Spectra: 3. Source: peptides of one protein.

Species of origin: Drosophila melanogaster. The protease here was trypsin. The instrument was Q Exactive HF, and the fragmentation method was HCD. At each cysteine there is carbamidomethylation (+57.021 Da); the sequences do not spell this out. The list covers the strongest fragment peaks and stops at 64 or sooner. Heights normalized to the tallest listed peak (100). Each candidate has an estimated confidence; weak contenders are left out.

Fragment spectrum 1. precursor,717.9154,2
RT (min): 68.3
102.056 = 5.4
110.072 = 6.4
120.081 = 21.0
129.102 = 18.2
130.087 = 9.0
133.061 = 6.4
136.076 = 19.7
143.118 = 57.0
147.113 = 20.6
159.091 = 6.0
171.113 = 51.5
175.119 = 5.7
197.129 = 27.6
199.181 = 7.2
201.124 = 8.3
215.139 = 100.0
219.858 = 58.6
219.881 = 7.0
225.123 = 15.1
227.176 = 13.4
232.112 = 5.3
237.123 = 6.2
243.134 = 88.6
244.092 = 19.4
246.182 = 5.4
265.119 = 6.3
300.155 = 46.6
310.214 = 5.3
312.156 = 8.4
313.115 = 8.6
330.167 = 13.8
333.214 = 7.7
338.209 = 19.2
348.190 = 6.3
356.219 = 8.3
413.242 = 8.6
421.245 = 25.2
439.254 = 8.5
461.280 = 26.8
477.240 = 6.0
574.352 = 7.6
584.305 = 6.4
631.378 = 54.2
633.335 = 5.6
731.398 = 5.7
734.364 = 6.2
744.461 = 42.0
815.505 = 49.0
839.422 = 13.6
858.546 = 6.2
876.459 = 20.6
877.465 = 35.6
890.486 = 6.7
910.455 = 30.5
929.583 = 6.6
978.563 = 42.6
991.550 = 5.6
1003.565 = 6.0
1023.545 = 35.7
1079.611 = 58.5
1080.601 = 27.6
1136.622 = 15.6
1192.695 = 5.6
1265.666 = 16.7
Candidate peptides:
1. ELITYALGIGASVK (very strong)
Interpreted peaks: 147.113 [y1]; 246.182 [y2]; 333.214 [y3]; 574.352 [y6]; 631.378 [y7]; 744.461 [y8]; 815.505 [y9]; 978.563 [y10]; 1079.611 [y11]; 1192.695 [y12]; 243.134 [b2]; 356.219 [b3]; 129.102 [y1-H2O]; 130.087 [y1-NH3]; 225.123 [b2-H2O]; 338.209 [b3-H2O]; 439.254 [b4-H2O]; 102.056 [a1]; 215.139 [a2]; 143.118 [int. LG-CO]; 171.113 [int. LG]; 199.181 [int. LI-CO]; 227.176 [int. LI]; 237.123 [int. TY-CO]; 265.119 [int. TY]; 348.190 [int. YAL]; 136.076 [Imm-Y]

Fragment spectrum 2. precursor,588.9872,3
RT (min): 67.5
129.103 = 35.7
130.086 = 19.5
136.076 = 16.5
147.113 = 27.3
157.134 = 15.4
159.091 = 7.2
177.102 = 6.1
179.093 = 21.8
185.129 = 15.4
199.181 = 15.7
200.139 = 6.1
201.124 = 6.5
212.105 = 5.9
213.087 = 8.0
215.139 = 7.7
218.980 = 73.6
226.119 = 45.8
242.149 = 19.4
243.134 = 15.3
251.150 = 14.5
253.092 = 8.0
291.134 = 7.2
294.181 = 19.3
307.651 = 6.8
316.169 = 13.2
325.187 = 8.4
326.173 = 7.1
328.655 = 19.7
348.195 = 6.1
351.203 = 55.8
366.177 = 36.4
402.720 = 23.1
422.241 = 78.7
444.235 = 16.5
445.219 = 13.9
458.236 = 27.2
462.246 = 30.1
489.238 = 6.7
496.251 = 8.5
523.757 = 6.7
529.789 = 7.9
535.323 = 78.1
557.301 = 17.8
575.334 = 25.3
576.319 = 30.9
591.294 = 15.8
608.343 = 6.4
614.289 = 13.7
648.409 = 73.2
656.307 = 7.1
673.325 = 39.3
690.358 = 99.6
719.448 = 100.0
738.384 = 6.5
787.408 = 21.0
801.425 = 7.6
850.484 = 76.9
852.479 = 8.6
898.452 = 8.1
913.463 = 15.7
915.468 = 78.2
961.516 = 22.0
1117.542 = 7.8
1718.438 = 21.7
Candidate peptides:
1. NPLHIDPQMALLAGFK (very strong)
Interpreted peaks: 147.113 [y1]; 294.181 [y2]; 351.203 [y3]; 422.241 [y4]; 535.323 [y5]; 648.409 [y6]; 719.448 [y7]; 850.484 [y8]; 212.105 [b2]; 325.187 [b3]; 462.246 [b4]; 575.334 [b5]; 690.358 [b6]; 787.408 [b7]; 915.468 [b8]; 458.236 [b8++]; 523.757 [b9++]; 1117.542 [b10]; 129.103 [y1-H2O]; 130.086 [y1-NH3]; 961.516 [y9-NH3]; 529.789 [y10-NH3++]; 444.235 [b4-H2O]; 445.219 [b4-NH3]; 673.325 [b6-NH3]; 898.452 [b8-NH3]; 157.134 [int. AL-CO]; 185.129 [int. AL]; 213.087 [int. DP]; 226.119 [int. PQ]; 242.149 [int. LAG]; 251.150 [int. LH]; 316.169 [int. MAL]; 326.173 [int. IDP]; 366.177 [int. HID]

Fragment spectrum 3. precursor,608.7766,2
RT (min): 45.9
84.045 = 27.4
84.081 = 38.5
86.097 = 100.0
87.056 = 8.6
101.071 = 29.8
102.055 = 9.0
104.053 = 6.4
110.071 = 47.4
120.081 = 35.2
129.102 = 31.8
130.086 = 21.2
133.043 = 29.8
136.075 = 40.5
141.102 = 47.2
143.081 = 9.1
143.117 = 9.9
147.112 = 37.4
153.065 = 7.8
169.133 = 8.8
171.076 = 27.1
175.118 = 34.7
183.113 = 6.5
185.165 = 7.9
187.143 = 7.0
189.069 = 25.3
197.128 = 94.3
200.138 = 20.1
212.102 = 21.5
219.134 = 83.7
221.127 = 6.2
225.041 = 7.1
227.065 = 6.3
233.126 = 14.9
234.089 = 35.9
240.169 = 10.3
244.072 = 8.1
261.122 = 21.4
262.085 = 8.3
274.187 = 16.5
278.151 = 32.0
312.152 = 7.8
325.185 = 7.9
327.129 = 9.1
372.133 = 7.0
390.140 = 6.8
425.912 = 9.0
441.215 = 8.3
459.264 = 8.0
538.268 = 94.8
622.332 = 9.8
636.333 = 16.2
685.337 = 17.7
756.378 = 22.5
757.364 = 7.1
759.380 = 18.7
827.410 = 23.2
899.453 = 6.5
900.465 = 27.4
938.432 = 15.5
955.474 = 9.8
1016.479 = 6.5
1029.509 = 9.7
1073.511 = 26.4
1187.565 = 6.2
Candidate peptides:
1. CTQAAFPYMK (very strong)
Interpreted peaks: 147.112 [y1]; 278.151 [y2]; 441.215 [y3]; 538.268 [y4]; 685.337 [y5]; 756.378 [y6]; 827.410 [y7]; 955.474 [y8]; 262.085 [b2]; 390.140 [b3]; 129.102 [y1-H2O]; 130.086 [y1-NH3]; 244.072 [b2-H2O]; 372.133 [b3-H2O]; 133.043 [a1]; 234.089 [a2]; 84.045 [Imm-Q-NH3]; 84.081 [Imm-K-NH3]; 101.071 [Imm-Q]; 104.053 [Imm-M]; 120.081 [Imm-F]; 136.075 [Imm-Y]

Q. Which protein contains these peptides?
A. Peroxisomal multifunctional enzyme type 2 (Mfe2, Q9VXJ0).

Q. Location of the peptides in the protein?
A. CTQAAFPYMK (133-142), ELITYALGIGASVK (324-337), NPLHIDPQMALLAGFK (498-513).

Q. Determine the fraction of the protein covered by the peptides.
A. Covered residues: 40/598 (7%).